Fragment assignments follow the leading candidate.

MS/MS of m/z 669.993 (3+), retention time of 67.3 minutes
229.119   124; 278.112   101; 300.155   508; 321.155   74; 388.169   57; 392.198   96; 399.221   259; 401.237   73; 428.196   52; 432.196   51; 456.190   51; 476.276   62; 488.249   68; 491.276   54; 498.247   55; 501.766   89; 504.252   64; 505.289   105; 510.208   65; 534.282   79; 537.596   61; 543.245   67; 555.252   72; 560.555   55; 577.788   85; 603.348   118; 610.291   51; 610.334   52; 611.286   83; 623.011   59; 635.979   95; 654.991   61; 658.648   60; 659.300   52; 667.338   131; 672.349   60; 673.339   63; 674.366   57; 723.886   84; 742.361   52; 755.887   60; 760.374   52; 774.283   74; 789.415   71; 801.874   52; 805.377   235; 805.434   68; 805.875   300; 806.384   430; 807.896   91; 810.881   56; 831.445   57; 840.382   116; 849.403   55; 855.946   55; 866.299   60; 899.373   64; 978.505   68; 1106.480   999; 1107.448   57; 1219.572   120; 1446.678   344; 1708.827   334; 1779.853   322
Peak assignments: 543.245 -> y4; 1106.480 -> y9; 1219.572 -> y10; 610.291 -> y10^2; 1446.678 -> y12; 805.377 -> y13^2; 1708.827 -> y14; 1779.853 -> y15; 229.119 -> b2; 300.155 -> b3; 399.221 -> b4; 789.415 -> b7; 659.300 -> b6-17; 667.338 -> b12-17^2; 760.374 -> b14-17^2; 278.112 -> int(YN); 805.875 -> y13^2+i; 806.384 -> y13^2+2i
Possible peptides:
1) DIAVYNLIPVHDDAHC[Carbamidomethyl]R	90%
Monoisotopic mass: 2006.9632 Da | Share of listed intensity explained: 59% | Backbone bonds with an ion: 7 of 16 | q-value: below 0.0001 | Protein's organism: Flavobacterium johnsoniae | Neutral mass: 2006.957 Da

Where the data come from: The sample was taken from Flavobacterium johnsoniae. Protease used: trypsin. The experiment used timsTOF Pro as its mass spectrometer.